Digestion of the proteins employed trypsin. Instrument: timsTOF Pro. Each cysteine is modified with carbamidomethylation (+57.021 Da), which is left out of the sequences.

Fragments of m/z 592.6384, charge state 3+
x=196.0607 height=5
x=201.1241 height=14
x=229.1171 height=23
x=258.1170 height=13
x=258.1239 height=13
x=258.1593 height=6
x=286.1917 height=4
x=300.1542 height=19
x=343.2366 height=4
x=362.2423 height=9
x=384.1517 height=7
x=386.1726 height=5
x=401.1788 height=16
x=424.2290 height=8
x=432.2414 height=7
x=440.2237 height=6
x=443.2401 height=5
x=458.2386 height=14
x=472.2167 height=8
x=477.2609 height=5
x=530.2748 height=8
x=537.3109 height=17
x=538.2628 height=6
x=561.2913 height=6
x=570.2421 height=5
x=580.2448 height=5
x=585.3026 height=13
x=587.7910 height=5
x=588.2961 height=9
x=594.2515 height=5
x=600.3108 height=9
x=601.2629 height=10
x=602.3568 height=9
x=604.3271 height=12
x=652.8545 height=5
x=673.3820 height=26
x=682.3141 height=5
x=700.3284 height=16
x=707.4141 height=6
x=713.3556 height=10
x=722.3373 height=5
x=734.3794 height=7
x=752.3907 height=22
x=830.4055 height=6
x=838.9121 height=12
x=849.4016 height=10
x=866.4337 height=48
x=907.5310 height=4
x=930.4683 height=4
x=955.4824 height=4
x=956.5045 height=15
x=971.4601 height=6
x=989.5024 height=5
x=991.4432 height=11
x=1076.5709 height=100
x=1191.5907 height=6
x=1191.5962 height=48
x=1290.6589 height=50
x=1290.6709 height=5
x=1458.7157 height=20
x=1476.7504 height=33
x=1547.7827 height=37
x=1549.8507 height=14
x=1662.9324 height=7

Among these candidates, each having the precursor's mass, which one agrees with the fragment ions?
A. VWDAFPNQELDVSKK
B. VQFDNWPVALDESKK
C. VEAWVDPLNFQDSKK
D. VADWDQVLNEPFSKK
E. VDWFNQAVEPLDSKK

Option: C; peptide: VEAWVDPLNFQDSKK. Per candidate, the matched b and y ions number 5 for A, 2 for B, 14 for C, 4 for D and 4 for E.

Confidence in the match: 0.99
Ion assignments: 201.1241: a2, 229.1171: b2, 258.1239: int. AW, 300.1542: b3, 362.2423: y3, 401.1788: int. WVD, 472.2167: int. AWVD, 477.2609: y4, 530.2748: y9-NH3^2+, 585.3026: b5, 587.7910: y10-NH3^2+, 588.2961: y5-NH3, 600.3108: int. PLNFQ, 682.3141: b6-H2O, 700.3284: b6, 734.3794: y6-H2O, 752.3907: y6, 830.4055: y14-NH3^2+, 838.9121: y14^2+, 849.4016: y7-NH3, 866.4337: y7, 1076.5709: y9, 1191.5962: y10, 1290.6709: y11, 1476.7504: y12, 1547.7827: y13
Likely also present: TTHPLYYDIAGIAVDK, charge 3, m/z 592.97; its peaks: 432.2414: y4, 673.3820: y7, 713.3556: b6, 991.4432: b8